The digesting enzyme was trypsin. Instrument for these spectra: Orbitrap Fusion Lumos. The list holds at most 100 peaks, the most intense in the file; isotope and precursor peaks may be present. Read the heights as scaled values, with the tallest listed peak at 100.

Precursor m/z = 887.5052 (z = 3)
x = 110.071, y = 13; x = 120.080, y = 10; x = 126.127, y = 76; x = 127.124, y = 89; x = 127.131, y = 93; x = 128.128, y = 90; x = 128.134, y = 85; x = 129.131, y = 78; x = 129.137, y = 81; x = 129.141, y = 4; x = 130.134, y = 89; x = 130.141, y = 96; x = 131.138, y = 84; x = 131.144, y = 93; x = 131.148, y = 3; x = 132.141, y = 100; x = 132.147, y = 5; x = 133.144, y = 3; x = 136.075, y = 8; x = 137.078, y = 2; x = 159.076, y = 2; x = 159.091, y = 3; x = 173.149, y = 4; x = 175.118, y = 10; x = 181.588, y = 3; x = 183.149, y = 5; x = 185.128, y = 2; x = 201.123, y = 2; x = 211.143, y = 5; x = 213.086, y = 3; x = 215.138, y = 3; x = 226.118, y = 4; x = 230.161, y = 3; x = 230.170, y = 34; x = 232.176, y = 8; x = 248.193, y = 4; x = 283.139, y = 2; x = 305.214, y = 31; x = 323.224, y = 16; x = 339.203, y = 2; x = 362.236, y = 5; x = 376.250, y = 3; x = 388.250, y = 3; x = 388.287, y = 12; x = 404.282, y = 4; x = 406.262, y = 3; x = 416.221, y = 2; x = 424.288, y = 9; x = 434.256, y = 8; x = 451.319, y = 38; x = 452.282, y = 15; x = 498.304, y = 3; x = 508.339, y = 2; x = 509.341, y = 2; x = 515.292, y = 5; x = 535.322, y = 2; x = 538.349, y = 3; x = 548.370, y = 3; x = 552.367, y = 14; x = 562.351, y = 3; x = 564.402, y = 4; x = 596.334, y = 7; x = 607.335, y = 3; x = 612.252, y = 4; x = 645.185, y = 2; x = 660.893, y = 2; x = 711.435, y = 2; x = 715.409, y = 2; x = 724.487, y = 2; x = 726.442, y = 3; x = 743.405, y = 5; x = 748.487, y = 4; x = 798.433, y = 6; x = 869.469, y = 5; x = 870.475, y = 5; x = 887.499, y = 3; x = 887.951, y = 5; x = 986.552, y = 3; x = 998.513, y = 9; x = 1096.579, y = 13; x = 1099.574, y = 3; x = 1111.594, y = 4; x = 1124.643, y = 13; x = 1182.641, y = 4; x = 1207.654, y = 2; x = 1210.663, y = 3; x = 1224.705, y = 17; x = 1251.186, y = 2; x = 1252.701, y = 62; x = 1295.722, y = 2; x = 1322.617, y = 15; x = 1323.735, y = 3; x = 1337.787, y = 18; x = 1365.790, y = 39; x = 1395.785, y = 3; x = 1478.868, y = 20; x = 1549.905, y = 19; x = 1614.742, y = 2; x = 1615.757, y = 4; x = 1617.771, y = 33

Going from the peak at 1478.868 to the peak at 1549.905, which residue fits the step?
Peak-to-peak difference 71.037; matches alanine (A), residue mass 71.037.

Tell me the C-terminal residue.
Lysine, symbol K.

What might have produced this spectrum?
  [TMTpro]-EK[TMTpro]EEQILALEADMTK[TMTpro] [almost certain]

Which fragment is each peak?
132.141 [tag reporter], 130.141 [tag reporter], 131.144 [tag reporter], 127.131 [tag reporter], 128.128 [tag reporter], 127.124 [tag reporter], 130.134 [tag reporter], 128.134 [tag reporter], 131.138 [tag reporter], 129.137 [tag reporter], 129.131 [tag reporter], 126.127 [tag reporter], 1252.701 [b5+], 1365.790 [b6+], 451.319 [y1+], 305.214 [cleaved tag], 1478.868 [b7+], 1549.905 [b8+], 1337.787 [a6+], 1224.705 [a5+], 552.367 [y2+], 1124.643 [b4+], 998.513 [y6+], 434.256 [b1+], 798.433 [y4+], 870.475 [y5+ M+1], 132.147 [tag reporter], 869.469 [y5+], 1111.594 [y7+], 129.141 [tag reporter], 1182.641 [y8+], 131.148 [tag reporter], 133.144 [tag reporter], 887.499 [precursor+++], 498.304 [b3++], 406.262 [a1+], 1295.722 [y9+]

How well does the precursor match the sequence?
theoretical_mz=887.5047; error=+0.5 ppm.

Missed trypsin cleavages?
Total missed: 1 (after K2).

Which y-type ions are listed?
y1, y2, y4, y5, y6, y7, y8 and y9.

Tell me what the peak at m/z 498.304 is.
m/z 498.304 is assigned as b3++, that is, the first 3 residues (EKE), charge 2+.